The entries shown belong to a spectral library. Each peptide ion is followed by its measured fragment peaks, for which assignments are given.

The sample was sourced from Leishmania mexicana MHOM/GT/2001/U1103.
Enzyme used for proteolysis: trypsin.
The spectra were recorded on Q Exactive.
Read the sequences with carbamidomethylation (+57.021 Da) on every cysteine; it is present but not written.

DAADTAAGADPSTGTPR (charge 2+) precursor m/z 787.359
129.1023   5, 159.0763   7 = a2, 175.1188   19 = y1, 187.0715   17 = b2, 213.0873   2 = int. DP, 217.0829   5 = int. DT, 242.1517   2, 258.1087   12 = b3, 270.1088   8 = int. ADT-H2O, 272.1714   6 = y2
288.1186   6 = int. ADT, 341.1461   7 = int. GADP, 359.1559   2 = int. AADT, 371.1917   8, 373.1373   6 = b4, 412.1851   3, 417.2453   3, 456.1705   4 = b5-H2O, 474.1830   5 = b5, 516.3173   3
527.2106   7 = b6-H2O, 545.2197   2 = b6, 572.3526   5, 671.3475   6, 697.3633   5 = y7-H2O, 715.3735   100 = y7, 770.4003   3, 830.3979   7 = y8, 901.4418   2 = y9, 958.4584   31 = y10
1029.4984   25 = y11, 1100.5297   10 = y12, 1101.5472   6, 1201.5935   6
Estimated confidence: very high